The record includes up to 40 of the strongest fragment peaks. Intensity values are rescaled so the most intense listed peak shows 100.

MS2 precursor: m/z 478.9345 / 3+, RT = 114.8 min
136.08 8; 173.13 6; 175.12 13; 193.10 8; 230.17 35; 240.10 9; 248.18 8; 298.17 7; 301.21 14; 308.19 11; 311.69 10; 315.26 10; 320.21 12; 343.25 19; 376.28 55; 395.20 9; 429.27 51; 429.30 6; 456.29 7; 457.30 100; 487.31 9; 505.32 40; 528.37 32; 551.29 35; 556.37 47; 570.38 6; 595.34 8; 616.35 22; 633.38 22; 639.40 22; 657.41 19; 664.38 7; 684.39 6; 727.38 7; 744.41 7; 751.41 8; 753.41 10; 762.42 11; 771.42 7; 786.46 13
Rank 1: [TMT6plex]-AQPSASLGVGYR 0.99
Elemental formula: C60[13C]4H104N17[15N]O19
Precursor error: -0.9 ppm
Backbone bonds with an ion: 7 of 11
Observed mass: 1433.782 Da
Order taken from the database: P3-A5, G8-V9, G10-Y11
Fragment assignments: 136.08 (imm. Y); 175.12 (y1); 230.17 (whole tag); 301.21 (b1); 395.20 (y3); 429.27 (b2); 551.29 (y5); 595.34 (b4-H2O); 664.38 (y6); 684.39 (b5); 751.41 (y7); 753.41 (b6-H2O); 771.42 (b6)

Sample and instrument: The sample originates from Homo sapiens. Digested with trypsin. Run on Q Exactive, fragmented with HCD.